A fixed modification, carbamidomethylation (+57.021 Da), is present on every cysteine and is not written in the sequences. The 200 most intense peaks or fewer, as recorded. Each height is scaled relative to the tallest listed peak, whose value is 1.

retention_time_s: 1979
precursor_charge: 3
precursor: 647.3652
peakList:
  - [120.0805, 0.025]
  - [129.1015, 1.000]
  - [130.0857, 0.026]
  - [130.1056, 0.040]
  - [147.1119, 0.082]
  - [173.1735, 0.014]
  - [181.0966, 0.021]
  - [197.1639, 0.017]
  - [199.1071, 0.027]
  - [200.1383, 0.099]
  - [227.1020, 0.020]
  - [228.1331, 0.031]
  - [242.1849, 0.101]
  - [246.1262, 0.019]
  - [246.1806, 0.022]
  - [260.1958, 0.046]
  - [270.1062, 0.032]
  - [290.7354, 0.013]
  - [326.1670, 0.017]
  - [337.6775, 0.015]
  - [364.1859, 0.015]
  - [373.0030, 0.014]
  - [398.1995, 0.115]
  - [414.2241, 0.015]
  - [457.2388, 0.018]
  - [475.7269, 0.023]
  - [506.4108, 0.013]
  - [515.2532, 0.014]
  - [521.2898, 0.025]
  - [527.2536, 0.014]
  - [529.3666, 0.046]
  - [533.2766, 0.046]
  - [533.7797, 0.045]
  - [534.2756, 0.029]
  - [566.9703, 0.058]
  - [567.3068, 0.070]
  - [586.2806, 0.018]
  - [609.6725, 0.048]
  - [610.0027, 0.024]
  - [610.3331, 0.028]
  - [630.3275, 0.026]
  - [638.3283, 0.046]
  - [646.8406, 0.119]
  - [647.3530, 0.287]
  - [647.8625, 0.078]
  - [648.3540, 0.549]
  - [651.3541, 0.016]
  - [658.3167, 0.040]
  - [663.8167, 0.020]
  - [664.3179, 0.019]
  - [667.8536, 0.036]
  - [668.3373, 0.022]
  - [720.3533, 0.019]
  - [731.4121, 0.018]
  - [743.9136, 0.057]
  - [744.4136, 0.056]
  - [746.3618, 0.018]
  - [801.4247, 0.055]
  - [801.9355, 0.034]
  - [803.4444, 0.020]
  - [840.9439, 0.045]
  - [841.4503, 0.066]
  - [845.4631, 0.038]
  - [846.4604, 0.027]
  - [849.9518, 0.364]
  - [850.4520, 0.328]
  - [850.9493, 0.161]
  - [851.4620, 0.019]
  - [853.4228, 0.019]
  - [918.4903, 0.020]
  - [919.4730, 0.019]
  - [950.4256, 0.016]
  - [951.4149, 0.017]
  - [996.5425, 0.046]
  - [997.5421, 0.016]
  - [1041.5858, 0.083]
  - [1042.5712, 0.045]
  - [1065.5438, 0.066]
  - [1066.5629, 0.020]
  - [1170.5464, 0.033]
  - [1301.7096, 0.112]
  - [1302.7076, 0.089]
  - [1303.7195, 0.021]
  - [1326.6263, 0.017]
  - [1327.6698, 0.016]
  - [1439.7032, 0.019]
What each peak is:
ion	m/z
y1-H2O	129.1015
y16++	849.9518
y16++ isotope	850.4520
y16++ 2nd isotope	850.9493
internal-KPN[+0.9840]G	398.1995
y12	1301.7096
b2	242.1849
y12 isotope	1302.7076
y10	1041.5858
y1	147.1119
y16+++ isotope	567.3068
b16++ isotope	841.4503
y16+++	566.9703
y14++	743.9136
y14++ isotope	744.4136
y15++	801.4247
y2	260.1958
b9	996.5425
y5	529.3666
b16++	840.9439
y1-H2O isotope	130.1056
internal-PN[+0.9840]GKPY	658.3167
y8	845.4631
internal-PN[+0.9840]G	270.1062
y8 isotope	846.4604
y1-NH3	130.0857
y12 2nd isotope	1303.7195
internal-PYPV	457.2388
y12++	651.3541
b9 isotope	997.5421
Call: IKPN[+0.9840]GKPYPVNSDVGILK (confidence 99%)
Mods: deamidation on N4
Chemical formula: C89H146N22O26
Calculated monoisotopic mass: 1939.0779 Da
Mass error: -2.1 ppm
Intensity explained: 58%
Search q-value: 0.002
Measured neutral mass: 1939.074 Da
Order taken from the database: I1-K2, G5-K6, P7-Y8, N11-D13, V14-I16

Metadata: The analysed material came from Caenorhabditis elegans. Immunoprecipitation-mass spectrometry was used to identify protein components of PGL granules in heat-stressed Caenorhabditis elegans embryos. GFP::PGL-3 was pulled down with GFP-Trap beads from extracts of embryos grown at 26 °C and compared with a GFP-only control pull-down. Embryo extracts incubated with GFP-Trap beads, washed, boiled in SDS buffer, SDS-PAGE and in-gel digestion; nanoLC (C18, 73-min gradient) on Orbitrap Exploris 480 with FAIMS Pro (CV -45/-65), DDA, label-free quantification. Experimental condition: material: embryos; treatment: heat stress (26 °C); extract: GFP-Trap immunoprecipitation. Digestion was done with trypsin. Instrument used: Orbitrap Exploris 480. Fragmentation used: HCD.